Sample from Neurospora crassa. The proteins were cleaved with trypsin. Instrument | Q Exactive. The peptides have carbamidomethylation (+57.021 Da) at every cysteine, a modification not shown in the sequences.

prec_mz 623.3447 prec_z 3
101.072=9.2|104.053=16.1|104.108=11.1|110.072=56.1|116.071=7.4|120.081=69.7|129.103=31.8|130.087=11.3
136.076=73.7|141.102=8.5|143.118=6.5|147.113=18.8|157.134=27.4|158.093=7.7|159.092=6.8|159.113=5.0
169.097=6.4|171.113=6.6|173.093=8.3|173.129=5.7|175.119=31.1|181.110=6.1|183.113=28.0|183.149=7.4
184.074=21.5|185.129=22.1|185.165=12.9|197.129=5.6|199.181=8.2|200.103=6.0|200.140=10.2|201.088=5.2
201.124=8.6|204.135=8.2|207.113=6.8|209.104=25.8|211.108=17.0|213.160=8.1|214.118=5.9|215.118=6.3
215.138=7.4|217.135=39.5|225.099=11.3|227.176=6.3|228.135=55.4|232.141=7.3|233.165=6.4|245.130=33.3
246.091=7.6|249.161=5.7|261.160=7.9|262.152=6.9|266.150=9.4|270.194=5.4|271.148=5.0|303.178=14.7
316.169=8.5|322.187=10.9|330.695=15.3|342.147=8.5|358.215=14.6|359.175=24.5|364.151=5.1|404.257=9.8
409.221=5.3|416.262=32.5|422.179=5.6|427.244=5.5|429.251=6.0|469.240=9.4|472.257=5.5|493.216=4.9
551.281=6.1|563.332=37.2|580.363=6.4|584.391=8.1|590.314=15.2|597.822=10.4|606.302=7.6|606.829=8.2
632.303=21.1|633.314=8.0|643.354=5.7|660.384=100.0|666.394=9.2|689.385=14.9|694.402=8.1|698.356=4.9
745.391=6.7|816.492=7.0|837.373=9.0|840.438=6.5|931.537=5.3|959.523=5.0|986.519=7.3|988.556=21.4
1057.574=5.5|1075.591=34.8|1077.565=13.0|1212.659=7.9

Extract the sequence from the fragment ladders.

The neutral mass of the precursor (m/z 623.3447, 3+) is 1867.012 Da.

For the y series, read from the C-terminus and start from water plus a proton (19.018):
y1 175.119: +156.101 = R
y2 232.141: +57.022 = G
y3 303.178: +71.037 = A
y4 416.262: +113.084 = L/I
y5 563.332: +147.070 = F
y6 660.384: +97.052 = P
y? 931.537: +271.153 = a gap of unknown composition
y? 988.556: +57.019 = G
y? 1075.591: +87.035 = S
y? 1212.659: +137.068 = H
From the final y ion to the full peptide (MH+): 655.36 = a gap of unknown composition

The b series goes from the N-terminus, and its starting value is a proton (1.007):
b2 228.135: +227.128 = a mass that would fit A + R, or L/I + N, or Q + V
b3 359.175: +131.040 = M
b4 472.257: +113.082 = L/I

From b 472.257, y 1212.659 and the neutral mass: 184.11 = a mass that would fit A + L/I

These steps get as far as (227.128 Da)ML(184.11 Da)HSG(271.153 Da)PFLAGR, leaving the gaps open. Leu and Ile weigh the same, so both are written L.

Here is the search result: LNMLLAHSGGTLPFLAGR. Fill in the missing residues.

LN accounts for the 227.128 gap (calc. 227.127).
LA accounts for the 184.11 gap (calc. 184.121).
GTL accounts for the 271.153 gap (calc. 271.153).
Its calculated mass is 1867.014 Da, and the precursor gives 1867.012.

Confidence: high, 99%
Interpreted peaks: {"imm(M)": 104.053, "imm(H)": 110.072, "imm(F)": 120.081, "LA-CO internal": 157.134, "y1-NH3": 158.093, "y1": 175.119, "AH-CO internal": 181.110, "LA internal": 185.129, "TL-H2O internal": 197.129, "LL-CO internal": 199.181, "a2": 200.140, "AH internal": 209.104, "b2-NH3": 211.108, "TL internal": 215.138, "ML-CO internal": 217.135, "HS internal": 225.099, "LL internal": 227.176, "b2": 228.135, "y2": 232.141, "FL-CO internal": 233.165, "ML internal": 245.130, "NM internal": 246.091, "FL internal": 261.160, "y3": 303.178, "LAH internal": 322.187, "y6^2": 330.695, "b3-NH3": 342.147, "MLL internal": 358.215, "b3": 359.175, "LAHS internal": 409.221, "y4": 416.262, "y8-NH3^2": 429.251, "b4": 472.257, "y5": 563.332, "y12-H2O^2": 597.822, "y12^2": 606.829, "y6-NH3": 643.354, "y6": 660.384, "y9": 931.537, "y10": 988.556, "y11-H2O": 1057.574, "y11": 1075.591, "y12": 1212.659}